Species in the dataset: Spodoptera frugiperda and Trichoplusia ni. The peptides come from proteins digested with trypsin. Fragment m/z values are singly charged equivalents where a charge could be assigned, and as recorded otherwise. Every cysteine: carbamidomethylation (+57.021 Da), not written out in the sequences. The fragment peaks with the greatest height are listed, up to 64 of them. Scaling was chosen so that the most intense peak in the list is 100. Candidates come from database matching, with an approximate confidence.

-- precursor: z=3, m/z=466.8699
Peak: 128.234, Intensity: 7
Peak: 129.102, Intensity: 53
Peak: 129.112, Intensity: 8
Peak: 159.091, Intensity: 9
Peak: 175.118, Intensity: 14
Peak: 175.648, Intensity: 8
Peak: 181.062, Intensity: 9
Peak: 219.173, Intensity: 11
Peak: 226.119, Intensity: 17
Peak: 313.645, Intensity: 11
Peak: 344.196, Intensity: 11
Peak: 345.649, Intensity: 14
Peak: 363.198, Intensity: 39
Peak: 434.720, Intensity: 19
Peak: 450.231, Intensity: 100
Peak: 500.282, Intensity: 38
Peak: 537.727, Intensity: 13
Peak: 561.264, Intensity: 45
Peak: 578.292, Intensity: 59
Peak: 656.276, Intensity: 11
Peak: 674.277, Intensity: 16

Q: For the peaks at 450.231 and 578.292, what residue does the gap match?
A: They sit 128.061 apart, and that matches glutamine (Q) (residue mass 128.059).

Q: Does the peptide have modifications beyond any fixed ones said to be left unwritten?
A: Yes, specifically oxidation on M6.

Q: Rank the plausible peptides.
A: DKWDEM[+15.9949]QSSTR (99%)

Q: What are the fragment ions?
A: 129.112 [imm R], 159.091 [imm W], 175.118 [y1], 226.119 [b2-H2O], 363.198 [y3], 450.231 [y4], 561.264 [y5-NH3], 578.292 [y5], 674.277 [b5]

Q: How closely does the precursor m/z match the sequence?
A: Referenced to the computed m/z of 466.8700, the error is -0.2 ppm.

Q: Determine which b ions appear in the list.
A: b5.

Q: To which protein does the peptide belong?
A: Ankyrin-3 isoform X1 (LOC118280717, A0A9R0DXM4, Spodoptera frugiperda), residues 2493 to 2503 (other genes whose proteins hold it: 2).

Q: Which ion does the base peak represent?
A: Ion y4 is the peak at m/z 450.231: the last 4 residues (SSTR), charge 1+.